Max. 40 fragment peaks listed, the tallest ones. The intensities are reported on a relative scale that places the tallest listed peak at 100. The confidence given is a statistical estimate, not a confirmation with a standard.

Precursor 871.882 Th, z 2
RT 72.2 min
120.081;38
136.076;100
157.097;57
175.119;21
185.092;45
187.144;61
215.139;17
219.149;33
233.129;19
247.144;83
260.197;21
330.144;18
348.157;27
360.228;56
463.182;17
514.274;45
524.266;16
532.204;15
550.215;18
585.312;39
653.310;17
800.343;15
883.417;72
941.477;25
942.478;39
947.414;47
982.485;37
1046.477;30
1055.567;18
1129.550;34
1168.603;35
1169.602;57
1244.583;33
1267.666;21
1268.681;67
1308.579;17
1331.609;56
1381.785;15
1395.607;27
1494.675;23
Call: SPYSDFVFM(ox)EAMFR
Match confidence: almost certain, 99%
Lower-ranked matches: n/a
PTMs: oxidation on M9
Elemental formula: C80H111N17O23S2
Residues whose order the peaks leave open: S1-P2, A11-F13
Explained peaks: 120.081: Imm-F | 136.076: Imm-Y | 157.097: a2 | 175.119: y1 | 185.092: b2 | 330.144: b3-H2O | 348.157: b3 | 463.182: int PYSD | 524.266: y4 | 532.204: b5-H2O | 550.215: b5 | 653.310: y5 | 800.343: y6 | 883.417: y7-CH4SO | 947.414: y7 | 982.485: y8-CH4SO | 1046.477: y8 | 1129.550: y9-CH4SO | 1244.583: y10-CH4SO | 1308.579: y10 | 1331.609: y11-CH4SO | 1395.607: y11 | 1494.675: y12-CH4SO
Looks chimeric with: VFLIVNLNEIAPNGAR, charge 2, m/z 870.50; its peaks: 247.144: b2 | 360.228: b3 | 514.274: y5 | 585.312: y6 | 941.477: y9 | 1168.603: y11

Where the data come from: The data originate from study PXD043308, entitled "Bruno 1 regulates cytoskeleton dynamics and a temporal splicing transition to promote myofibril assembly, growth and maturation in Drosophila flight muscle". Derived from Drosophila melanogaster. Experimental condition: material: flight muscle. The protease used was trypsin. The measurements used Q Exactive HF as the mass spectrometer and HCD for fragmentation.